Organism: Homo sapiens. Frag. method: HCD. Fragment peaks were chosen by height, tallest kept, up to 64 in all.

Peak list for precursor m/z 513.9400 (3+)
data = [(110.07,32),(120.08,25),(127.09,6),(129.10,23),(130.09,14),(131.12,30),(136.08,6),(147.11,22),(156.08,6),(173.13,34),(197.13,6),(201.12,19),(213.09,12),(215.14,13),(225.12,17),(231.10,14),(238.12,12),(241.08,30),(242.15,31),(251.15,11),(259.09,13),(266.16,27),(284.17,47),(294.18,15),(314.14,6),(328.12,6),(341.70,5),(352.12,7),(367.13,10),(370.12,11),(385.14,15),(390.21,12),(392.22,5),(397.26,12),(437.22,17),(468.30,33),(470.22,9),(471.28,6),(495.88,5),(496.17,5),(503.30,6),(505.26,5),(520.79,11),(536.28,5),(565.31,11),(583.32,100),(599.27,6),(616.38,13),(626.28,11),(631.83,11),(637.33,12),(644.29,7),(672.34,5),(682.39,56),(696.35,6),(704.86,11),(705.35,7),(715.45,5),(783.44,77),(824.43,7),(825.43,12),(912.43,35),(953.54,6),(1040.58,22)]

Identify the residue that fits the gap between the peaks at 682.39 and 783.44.
The gap is 101.05, which matches threonine (T), residue mass 101.05.

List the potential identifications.
LQEESGLTVDALHK - secure

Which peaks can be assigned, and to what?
[(583.32, "y5"), (783.44, "y7"), (682.39, "y6"), (284.17, "y2"), (173.13, "int. TV-CO"), (468.30, "y4"), (110.07, "imm(H)"), (242.15, "b2"), (241.08, "int. EE-H2O"), (266.16, "y2-H2O"), (129.10, "y1-H2O"), (1040.58, "y10"), (147.11, "y1"), (201.12, "int. TV"), (437.22, "int. DALH"), (225.12, "b2-NH3"), (130.09, "y1-NH3"), (231.10, "int. EE-CO"), (259.09, "int. EE"), (215.14, "int. LT"), (397.26, "y3"), (626.28, "b6-H2O"), (565.31, "y5-H2O"), (251.15, "int. LH"), (520.79, "y10++"), (704.86, "y13-H2O++"), (644.29, "b6"), (705.35, "y13-NH3++"), (197.13, "int. LT-H2O"), (953.54, "y9"), (392.22, "y7++"), (341.70, "y6++")]

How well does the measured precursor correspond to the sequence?
Taking 513.9386 as the calculated m/z, the error equals +2.7 ppm.

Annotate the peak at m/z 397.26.
Ion: y3. m/z: 397.26. Corresponds to the last 3 residues (LHK), charge 1+.

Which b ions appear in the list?
b2 and b6.

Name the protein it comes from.
Oxidized purine nucleoside triphosphate hydrolase (NUDT1, P36639), residues 53 to 66.